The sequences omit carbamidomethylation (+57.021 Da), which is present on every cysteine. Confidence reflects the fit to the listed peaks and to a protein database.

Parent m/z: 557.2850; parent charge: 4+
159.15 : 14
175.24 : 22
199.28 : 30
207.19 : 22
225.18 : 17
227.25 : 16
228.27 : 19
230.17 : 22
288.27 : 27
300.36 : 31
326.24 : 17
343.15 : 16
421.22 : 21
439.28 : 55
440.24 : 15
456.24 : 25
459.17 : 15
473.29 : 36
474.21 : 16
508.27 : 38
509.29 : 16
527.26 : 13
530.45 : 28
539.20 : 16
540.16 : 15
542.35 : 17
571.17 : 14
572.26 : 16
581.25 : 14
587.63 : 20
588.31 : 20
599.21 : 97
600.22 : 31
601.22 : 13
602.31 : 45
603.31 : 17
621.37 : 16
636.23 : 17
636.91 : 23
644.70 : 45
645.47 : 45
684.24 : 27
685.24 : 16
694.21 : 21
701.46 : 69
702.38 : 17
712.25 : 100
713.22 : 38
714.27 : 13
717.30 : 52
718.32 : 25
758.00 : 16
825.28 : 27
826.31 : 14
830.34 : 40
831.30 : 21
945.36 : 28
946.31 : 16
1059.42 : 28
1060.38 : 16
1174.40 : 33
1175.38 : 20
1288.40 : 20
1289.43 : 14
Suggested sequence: HSTICIILNDNDLDEGKIR [high]
Mods: only the fixed ones
Molecular formula: C93H156N28O33S
Intensity explained: 70%
Measured neutral mass: 2225.111 Da
Residues the ladder does not order: H1-I4, G16-K17, I18-R19
Assigned peaks: {"y2": 288.27, "y4": 473.29, "y5": 602.31, "y6": 717.30, "y7": 830.34, "y8": 945.36, "y9": 1059.42, "y9^2+": 530.45, "y10": 1174.40, "y10^2+": 587.63, "y11": 1288.40, "y11^2+": 644.70, "y12^2+": 701.46, "y13^2+": 758.00, "b4": 439.28, "b5": 599.21, "b5^2+": 300.36, "b6": 712.25, "b7": 825.28, "b9^2+": 527.26, "y4-NH3": 456.24, "b4-H2O": 421.22, "b5-H2O": 581.25, "b6-H2O": 694.21, "a5": 571.17, "a6": 684.24, "b4 13C": 440.24, "y4 13C": 474.21, "b5 13C": 600.22, "y5 13C": 603.31, "b6 13C": 713.22, "y6 13C": 718.32, "b7 13C": 826.31, "y7 13C": 831.30, "y8 13C": 946.31, "y9 13C": 1060.38, "y10 13C": 1175.38, "y11 13C": 1289.43}

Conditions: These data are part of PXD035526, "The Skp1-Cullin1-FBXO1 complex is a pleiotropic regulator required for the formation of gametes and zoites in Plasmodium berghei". Sample origin: Plasmodium berghei anka. The study examines the role of the SKP1/Cullin1/FBXO1 E3 ubiquitin ligase complex across Plasmodium berghei development. These runs are anti-HA co-immunoprecipitations of HA-tagged complex components (for example RBX1, SKP1, FBXO1, FBXL2, CDPK1) from purified gametocytes or ookinetes, compared with untagged wild-type controls, to identify interacting proteins. Sample conditions: strain: ANKA; extract: anti-HA co-immunoprecipitation. Fragment m/z values are accurate only to about 0.5.